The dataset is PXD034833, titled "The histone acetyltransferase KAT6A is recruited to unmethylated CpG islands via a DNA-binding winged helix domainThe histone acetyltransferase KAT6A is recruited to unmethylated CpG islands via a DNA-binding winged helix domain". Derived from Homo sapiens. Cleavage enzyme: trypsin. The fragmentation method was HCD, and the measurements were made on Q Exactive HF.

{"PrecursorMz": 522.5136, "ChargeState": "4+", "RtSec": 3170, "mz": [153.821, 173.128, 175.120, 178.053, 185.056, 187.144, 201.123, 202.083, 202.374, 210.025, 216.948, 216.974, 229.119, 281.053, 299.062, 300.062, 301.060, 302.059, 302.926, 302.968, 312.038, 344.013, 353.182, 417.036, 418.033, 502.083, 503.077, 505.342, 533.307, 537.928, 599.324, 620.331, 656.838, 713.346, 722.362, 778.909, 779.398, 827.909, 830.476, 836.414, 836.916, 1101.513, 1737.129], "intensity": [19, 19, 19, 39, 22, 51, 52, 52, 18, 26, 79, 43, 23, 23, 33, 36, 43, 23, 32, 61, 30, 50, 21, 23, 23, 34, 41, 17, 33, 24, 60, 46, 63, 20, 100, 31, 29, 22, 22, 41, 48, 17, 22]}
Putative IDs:
1) SNTLDIMDGRINHSSSLAR [99%]
Mods: none
Protein: Protein furry homolog-like (FRYL, O94915)
Protein positions: 1957-1975
Taxon: Homo sapiens
Stretches of unproven order: S1-N2, T3-L4, G9-H13, S15-A18
Peak identities:
y1	175.12
y5	533.31
y6	620.33
y11++	599.32
y12++	656.84
y13++	722.36
y14++	778.91
y15++	836.41
b2	202.08
y13-H2O++	713.35
y15-NH3++	827.91
b2-NH3	185.06
y15++ M+1	836.92